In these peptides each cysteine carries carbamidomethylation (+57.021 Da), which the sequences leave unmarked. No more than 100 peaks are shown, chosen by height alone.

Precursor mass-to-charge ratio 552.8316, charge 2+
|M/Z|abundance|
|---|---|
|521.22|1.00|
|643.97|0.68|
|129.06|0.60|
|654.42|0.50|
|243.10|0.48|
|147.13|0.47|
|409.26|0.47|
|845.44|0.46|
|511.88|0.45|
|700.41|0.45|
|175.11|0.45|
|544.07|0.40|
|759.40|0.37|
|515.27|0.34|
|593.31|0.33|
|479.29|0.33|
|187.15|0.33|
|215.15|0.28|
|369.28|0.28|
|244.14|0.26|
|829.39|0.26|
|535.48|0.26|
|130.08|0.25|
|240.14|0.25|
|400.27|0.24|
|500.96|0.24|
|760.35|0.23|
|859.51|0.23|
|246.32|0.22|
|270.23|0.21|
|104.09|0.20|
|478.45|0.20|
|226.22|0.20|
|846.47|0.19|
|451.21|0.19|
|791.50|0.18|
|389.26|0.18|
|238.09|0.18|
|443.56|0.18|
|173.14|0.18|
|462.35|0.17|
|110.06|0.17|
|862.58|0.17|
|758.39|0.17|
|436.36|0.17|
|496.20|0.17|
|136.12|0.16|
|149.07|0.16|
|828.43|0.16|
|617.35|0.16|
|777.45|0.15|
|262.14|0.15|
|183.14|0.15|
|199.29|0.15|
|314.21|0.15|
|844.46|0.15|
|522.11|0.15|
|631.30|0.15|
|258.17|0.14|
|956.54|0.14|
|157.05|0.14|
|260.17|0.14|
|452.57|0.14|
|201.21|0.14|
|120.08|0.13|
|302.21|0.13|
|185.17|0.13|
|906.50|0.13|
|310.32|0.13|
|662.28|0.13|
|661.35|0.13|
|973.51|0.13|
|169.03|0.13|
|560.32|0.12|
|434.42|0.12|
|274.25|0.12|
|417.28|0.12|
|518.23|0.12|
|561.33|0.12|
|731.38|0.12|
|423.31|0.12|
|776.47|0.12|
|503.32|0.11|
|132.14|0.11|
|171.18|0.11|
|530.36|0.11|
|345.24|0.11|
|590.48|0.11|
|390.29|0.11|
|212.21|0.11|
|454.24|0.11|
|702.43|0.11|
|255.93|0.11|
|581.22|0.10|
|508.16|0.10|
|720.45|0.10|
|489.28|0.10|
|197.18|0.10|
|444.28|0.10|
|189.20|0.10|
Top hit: NQAHPIVVVK
Confidence: confident
Mods: none | Chemical formula: C50H85N15O13 | Theoretical neutral mass: 1103.6451 Da | Error: +3.2 ppm | Share of listed intensity explained: 21% | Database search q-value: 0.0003
Explained peaks:
147.13 → y1
246.32 → y2
345.24 → y3
444.28 → y4
654.42 → y6
791.50 → y7
862.58 → y8
243.10 → b2
314.21 → b3
451.21 → b4
661.35 → b6
859.51 → b8
129.06 → y1-18
215.15 → a2
544.07 → prec-18^2
110.06 → imm H

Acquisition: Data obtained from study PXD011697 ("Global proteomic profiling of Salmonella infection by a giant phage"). The sample was prepared from Salmonella phage SPN3US. Digestion enzyme: trypsin. These spectra were measured on Orbitrap Fusion Lumos. Expect fragment mass errors of up to 0.5 m/z.